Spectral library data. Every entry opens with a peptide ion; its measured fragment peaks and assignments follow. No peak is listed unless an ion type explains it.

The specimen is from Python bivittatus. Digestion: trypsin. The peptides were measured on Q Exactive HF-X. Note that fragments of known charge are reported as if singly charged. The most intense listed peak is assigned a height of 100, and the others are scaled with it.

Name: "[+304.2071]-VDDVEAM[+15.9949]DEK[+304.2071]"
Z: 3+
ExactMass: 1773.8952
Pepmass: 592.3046
peakList:
- mz: 219.080
  RelativeIntensity: 6
  annotation: "AM[+15.9949] internal"
- mz: 229.119
  RelativeIntensity: 3
  annotation: "VE internal"
- mz: 263.070
  RelativeIntensity: 8
  annotation: "M[+15.9949]D internal"
- mz: 305.215
  RelativeIntensity: 24
  annotation: "intact tag"
- mz: 334.107
  RelativeIntensity: 6
  annotation: "AM[+15.9949]D internal"
- mz: 376.288
  RelativeIntensity: 4
  annotation: "a1"
- mz: 404.283
  RelativeIntensity: 14
  annotation: "b1"
- mz: 451.320
  RelativeIntensity: 68
  annotation: "y1"
- mz: 519.310
  RelativeIntensity: 13
  annotation: "b2"
- mz: 562.350
  RelativeIntensity: 16
  annotation: "y2-H2O"
- mz: 580.363
  RelativeIntensity: 24
  annotation: "y2"
- mz: 634.337
  RelativeIntensity: 100
  annotation: "b3"
- mz: 677.380
  RelativeIntensity: 7
  annotation: "y3-H2O"
- mz: 695.390
  RelativeIntensity: 37
  annotation: "y3"
- mz: 705.413
  RelativeIntensity: 5
  annotation: "a4"
- mz: 733.405
  RelativeIntensity: 53
  annotation: "b4"
- mz: 778.427
  RelativeIntensity: 7
  annotation: "y4-CH4SO"
- mz: 834.453
  RelativeIntensity: 6
  annotation: "a5"
- mz: 842.427
  RelativeIntensity: 8
  annotation: "y4"
- mz: 849.464
  RelativeIntensity: 8
  annotation: "y5-CH4SO"
- mz: 862.448
  RelativeIntensity: 45
  annotation: "b5"
- mz: 933.485
  RelativeIntensity: 12
  annotation: "b6"
Match confidence: 99%

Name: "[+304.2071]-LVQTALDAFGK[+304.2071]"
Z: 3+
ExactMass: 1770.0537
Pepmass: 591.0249
peakList:
- mz: 120.081
  RelativeIntensity: 32
  annotation: "imm F"
- mz: 145.097
  RelativeIntensity: 3
  annotation: "TA-CO internal"
- mz: 157.134
  RelativeIntensity: 4
  annotation: "AL-CO internal"
- mz: 159.076
  RelativeIntensity: 2
  annotation: "DA-CO internal"
- mz: 173.092
  RelativeIntensity: 6
  annotation: "TA internal"
- mz: 185.129
  RelativeIntensity: 4
  annotation: "AL internal"
- mz: 187.071
  RelativeIntensity: 1
  annotation: "DA internal"
- mz: 191.118
  RelativeIntensity: 4
  annotation: "AF-CO internal"
- mz: 201.123
  RelativeIntensity: 2
  annotation: "LD-CO internal"
- mz: 212.103
  RelativeIntensity: 12
  annotation: "QT-H2O internal"
- mz: 219.113
  RelativeIntensity: 2
  annotation: "AF internal"
- mz: 229.118
  RelativeIntensity: 9
  annotation: "LD internal"
- mz: 230.113
  RelativeIntensity: 1
  annotation: "QT internal"
- mz: 286.176
  RelativeIntensity: 1
  annotation: "TAL internal"
- mz: 300.155
  RelativeIntensity: 11
  annotation: "ALD internal"
- mz: 305.214
  RelativeIntensity: 6
  annotation: "intact tag"
- mz: 390.304
  RelativeIntensity: 4
  annotation: "a1"
- mz: 401.203
  RelativeIntensity: 7
  annotation: "TALD internal"
- mz: 418.298
  RelativeIntensity: 33
  annotation: "b1"
- mz: 451.320
  RelativeIntensity: 20
  annotation: "y1"
- mz: 489.372
  RelativeIntensity: 2
  annotation: "a2"
- mz: 508.341
  RelativeIntensity: 100
  annotation: "y2"
- mz: 517.367
  RelativeIntensity: 57
  annotation: "b2"
- mz: 617.431
  RelativeIntensity: 2
  annotation: "a3"
- mz: 645.425
  RelativeIntensity: 61
  annotation: "b3"
- mz: 655.410
  RelativeIntensity: 50
  annotation: "y3"
- mz: 726.447
  RelativeIntensity: 17
  annotation: "y4"
- mz: 728.462
  RelativeIntensity: 100
  annotation: "b4-H2O"
- mz: 746.473
  RelativeIntensity: 48
  annotation: "b4"
- mz: 789.515
  RelativeIntensity: 3
  annotation: "a5"
- mz: 799.499
  RelativeIntensity: 50
  annotation: "b5-H2O"
- mz: 800.486
  RelativeIntensity: 3
  annotation: "b5-NH3"
- mz: 817.510
  RelativeIntensity: 45
  annotation: "b5"
- mz: 841.474
  RelativeIntensity: 16
  annotation: "y5"
- mz: 930.593
  RelativeIntensity: 5
  annotation: "b6"
- mz: 936.545
  RelativeIntensity: 1
  annotation: "y6-H2O"
- mz: 954.559
  RelativeIntensity: 4
  annotation: "y6"
- mz: 1027.609
  RelativeIntensity: 6
  annotation: "b7-H2O"
- mz: 1045.620
  RelativeIntensity: 10
  annotation: "b7"
- mz: 1116.660
  RelativeIntensity: 3
  annotation: "b8"
Match confidence: 99%

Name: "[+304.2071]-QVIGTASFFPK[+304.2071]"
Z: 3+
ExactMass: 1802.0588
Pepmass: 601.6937
peakList:
- mz: 120.081
  RelativeIntensity: 57
  annotation: "imm F"
- mz: 141.066
  RelativeIntensity: 2
  annotation: "GT-H2O internal"
- mz: 159.076
  RelativeIntensity: 4
  annotation: "GT internal"
- mz: 207.113
  RelativeIntensity: 3
  annotation: "SF-CO internal"
- mz: 235.107
  RelativeIntensity: 2
  annotation: "SF internal"
- mz: 305.214
  RelativeIntensity: 4
  annotation: "intact tag"
- mz: 433.273
  RelativeIntensity: 14
  annotation: "b1"
- mz: 451.320
  RelativeIntensity: 22
  annotation: "y1"
- mz: 504.347
  RelativeIntensity: 2
  annotation: "a2"
- mz: 532.341
  RelativeIntensity: 38
  annotation: "b2"
- mz: 548.372
  RelativeIntensity: 100
  annotation: "y2"
- mz: 617.430
  RelativeIntensity: 4
  annotation: "a3"
- mz: 645.425
  RelativeIntensity: 37
  annotation: "b3"
- mz: 695.441
  RelativeIntensity: 12
  annotation: "y3"
- mz: 702.447
  RelativeIntensity: 19
  annotation: "b4"
- mz: 775.500
  RelativeIntensity: 3
  annotation: "a5"
- mz: 785.484
  RelativeIntensity: 16
  annotation: "b5-H2O"
- mz: 803.494
  RelativeIntensity: 13
  annotation: "b5"
- mz: 842.510
  RelativeIntensity: 1
  annotation: "y4"
- mz: 856.521
  RelativeIntensity: 8
  annotation: "b6-H2O"
- mz: 874.532
  RelativeIntensity: 5
  annotation: "b6"
- mz: 929.543
  RelativeIntensity: 2
  annotation: "y5"
- mz: 933.567
  RelativeIntensity: 1
  annotation: "a7"
- mz: 943.553
  RelativeIntensity: 30
  annotation: "b7-H2O"
- mz: 961.564
  RelativeIntensity: 11
  annotation: "b7"
- mz: 1080.636
  RelativeIntensity: 2
  annotation: "a8"
- mz: 1090.621
  RelativeIntensity: 4
  annotation: "b8-H2O"
- mz: 1108.634
  RelativeIntensity: 2
  annotation: "b8"
Match confidence: 99%

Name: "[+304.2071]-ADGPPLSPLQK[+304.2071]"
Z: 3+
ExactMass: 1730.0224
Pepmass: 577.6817
peakList:
- mz: 157.097
  RelativeIntensity: 4
  annotation: "SP-CO internal"
- mz: 183.149
  RelativeIntensity: 27
  annotation: "PL-CO internal"
- mz: 185.092
  RelativeIntensity: 5
  annotation: "SP internal"
- mz: 211.144
  RelativeIntensity: 11
  annotation: "PL internal"
- mz: 242.150
  RelativeIntensity: 2
  annotation: "LQ internal"
- mz: 280.166
  RelativeIntensity: 4
  annotation: "PLS-H2O internal"
- mz: 290.193
  RelativeIntensity: 2
  annotation: "y2++"
- mz: 298.176
  RelativeIntensity: 4
  annotation: "PLS internal"
- mz: 305.214
  RelativeIntensity: 10
  annotation: "intact tag"
- mz: 339.203
  RelativeIntensity: 5
  annotation: "PLQ internal"
- mz: 348.256
  RelativeIntensity: 2
  annotation: "a1"
- mz: 376.252
  RelativeIntensity: 7
  annotation: "b1"
- mz: 395.231
  RelativeIntensity: 2
  annotation: "PPLS internal"
- mz: 451.320
  RelativeIntensity: 41
  annotation: "y1"
- mz: 491.279
  RelativeIntensity: 19
  annotation: "b2"
- mz: 530.290
  RelativeIntensity: 2
  annotation: "b3-H2O"
- mz: 548.300
  RelativeIntensity: 100
  annotation: "b3"
- mz: 561.369
  RelativeIntensity: 4
  annotation: "y2-H2O"
- mz: 562.352
  RelativeIntensity: 22
  annotation: "y2-NH3"
- mz: 579.379
  RelativeIntensity: 35
  annotation: "y2"
- mz: 627.342
  RelativeIntensity: 1
  annotation: "b4-H2O"
- mz: 645.353
  RelativeIntensity: 36
  annotation: "b4"
- mz: 692.463
  RelativeIntensity: 14
  annotation: "y3"
- mz: 714.411
  RelativeIntensity: 2
  annotation: "a5"
- mz: 742.405
  RelativeIntensity: 7
  annotation: "b5"
- mz: 772.488
  RelativeIntensity: 3
  annotation: "y4-NH3"
- mz: 789.516
  RelativeIntensity: 35
  annotation: "y4"
- mz: 827.495
  RelativeIntensity: 9
  annotation: "a6"
- mz: 855.491
  RelativeIntensity: 11
  annotation: "b6"
- mz: 876.548
  RelativeIntensity: 8
  annotation: "y5"
- mz: 914.527
  RelativeIntensity: 3
  annotation: "a7"
- mz: 924.512
  RelativeIntensity: 11
  annotation: "b7-H2O"
- mz: 942.522
  RelativeIntensity: 9
  annotation: "b7"
Match confidence: 99%

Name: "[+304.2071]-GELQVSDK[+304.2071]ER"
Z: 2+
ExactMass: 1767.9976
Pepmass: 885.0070
peakList:
- mz: 175.119
  RelativeIntensity: 3
  annotation: "y1"
- mz: 305.214
  RelativeIntensity: 1
  annotation: "intact tag"
- mz: 362.236
  RelativeIntensity: 1
  annotation: "b1"
- mz: 491.278
  RelativeIntensity: 3
  annotation: "b2"
- mz: 604.362
  RelativeIntensity: 2
  annotation: "b3"
- mz: 732.421
  RelativeIntensity: 3
  annotation: "b4"
- mz: 736.463
  RelativeIntensity: 10
  annotation: "y3"
- mz: 831.489
  RelativeIntensity: 1
  annotation: "b5"
- mz: 876.000
  RelativeIntensity: 2
  annotation: "precursor-H2O++"
- mz: 938.522
  RelativeIntensity: 2
  annotation: "y5"
- mz: 1033.548
  RelativeIntensity: 4
  annotation: "b7"
- mz: 1037.590
  RelativeIntensity: 2
  annotation: "y6"
- mz: 1165.648
  RelativeIntensity: 1
  annotation: "y7"
- mz: 1278.734
  RelativeIntensity: 3
  annotation: "y8"
- mz: 1769.002
  RelativeIntensity: 100
  annotation: "precursor"
Match confidence: 99%